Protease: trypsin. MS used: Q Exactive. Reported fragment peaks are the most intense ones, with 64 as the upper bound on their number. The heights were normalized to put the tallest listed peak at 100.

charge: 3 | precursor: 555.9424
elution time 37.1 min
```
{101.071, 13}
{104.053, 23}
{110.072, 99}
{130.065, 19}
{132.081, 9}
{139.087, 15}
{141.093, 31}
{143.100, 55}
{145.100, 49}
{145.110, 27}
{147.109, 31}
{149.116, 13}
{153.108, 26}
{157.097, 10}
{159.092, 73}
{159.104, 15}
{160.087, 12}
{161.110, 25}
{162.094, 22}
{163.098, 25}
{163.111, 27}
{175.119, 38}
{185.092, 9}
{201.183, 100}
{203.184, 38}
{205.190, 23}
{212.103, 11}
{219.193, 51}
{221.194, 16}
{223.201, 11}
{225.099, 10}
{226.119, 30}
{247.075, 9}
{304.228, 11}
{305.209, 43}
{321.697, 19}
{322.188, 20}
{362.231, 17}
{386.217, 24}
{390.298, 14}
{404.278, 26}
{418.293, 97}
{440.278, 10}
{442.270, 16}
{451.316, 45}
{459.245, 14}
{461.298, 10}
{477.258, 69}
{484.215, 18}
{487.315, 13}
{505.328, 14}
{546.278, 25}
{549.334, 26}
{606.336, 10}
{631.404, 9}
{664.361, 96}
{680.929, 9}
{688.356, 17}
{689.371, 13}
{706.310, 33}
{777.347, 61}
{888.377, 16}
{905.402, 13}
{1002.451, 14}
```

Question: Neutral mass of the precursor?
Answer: 1664.805 Da, the result of (m/z minus 1.00728) times 3.

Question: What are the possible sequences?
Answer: (itraq8)-LMDPQAC(cam)SHFR [secure]

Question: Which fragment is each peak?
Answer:
| m/z | ion |
|---|---|
| 110.072 | immonium H |
| 418.293 | b_1 |
| 664.361 | b_3 |
| 777.347 | y_6 |
| 175.119 | y_1 |
| 706.310 | y_5 |
| 549.334 | b_2 |
| 546.278 | y_4 |
| 104.053 | immonium M |
| 322.188 | y_2 |
| 888.377 | y_7-NH3 |
| 459.245 | y_3 |
| 1002.451 | y_8 |
| 390.298 | a_1 |
| 905.402 | y_7 |
| 101.071 | immonium Q |

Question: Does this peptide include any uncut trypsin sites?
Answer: It has none.

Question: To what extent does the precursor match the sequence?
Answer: From the calculated m/z, 555.9429, an error of -1.0 ppm follows.